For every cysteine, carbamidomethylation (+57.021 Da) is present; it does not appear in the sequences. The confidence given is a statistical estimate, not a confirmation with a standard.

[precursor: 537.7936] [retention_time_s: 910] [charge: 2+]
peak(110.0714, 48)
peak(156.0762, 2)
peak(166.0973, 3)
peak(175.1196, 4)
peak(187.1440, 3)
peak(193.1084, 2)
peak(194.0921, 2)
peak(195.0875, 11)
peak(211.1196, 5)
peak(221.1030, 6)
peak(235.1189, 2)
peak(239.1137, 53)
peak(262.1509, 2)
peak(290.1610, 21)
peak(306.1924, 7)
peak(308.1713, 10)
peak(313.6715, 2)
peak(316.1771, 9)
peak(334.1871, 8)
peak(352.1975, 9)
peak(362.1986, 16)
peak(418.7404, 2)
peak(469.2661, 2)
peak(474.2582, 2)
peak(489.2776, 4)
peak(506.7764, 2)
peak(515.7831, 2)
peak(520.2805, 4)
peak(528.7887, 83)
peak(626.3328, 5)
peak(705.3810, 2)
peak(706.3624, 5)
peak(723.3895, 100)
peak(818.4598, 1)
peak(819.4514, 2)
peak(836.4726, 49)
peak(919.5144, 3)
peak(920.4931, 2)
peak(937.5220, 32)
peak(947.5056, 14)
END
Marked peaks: 175.12 = y1 +R; 262.15 = y2 +S; 489.28 = y4 +NL; 626.33 = y5 +H; 313.67 = y5++; 723.39 = y6 +P; 362.20 = y6++; 836.47 = y7 +L; 418.74 = y7++; 937.52 = y8 +T; 469.27 = y8++; 239.11 = b2 +HT; 352.20 = b3 +L; 705.38 = y6-H2O; 706.36 = y6-NH3; 818.46 = y7-H2O; 819.45 = y7-NH3; 919.51 = y8-H2O; 920.49 = y8-NH3; 221.10 = b2-H2O; 334.19 = b3-H2O; 211.12 = a2; 528.79 = prec-H2O++; 235.12 = int. PH; 110.07 = imm. H
Top hit: HTLPHNLSR
Probability correct: 0.99
Explained intensity: 82%

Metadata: Sample details: run type: standard. Fragmentation was carried out by HCD. The sample consists of synthetic peptides.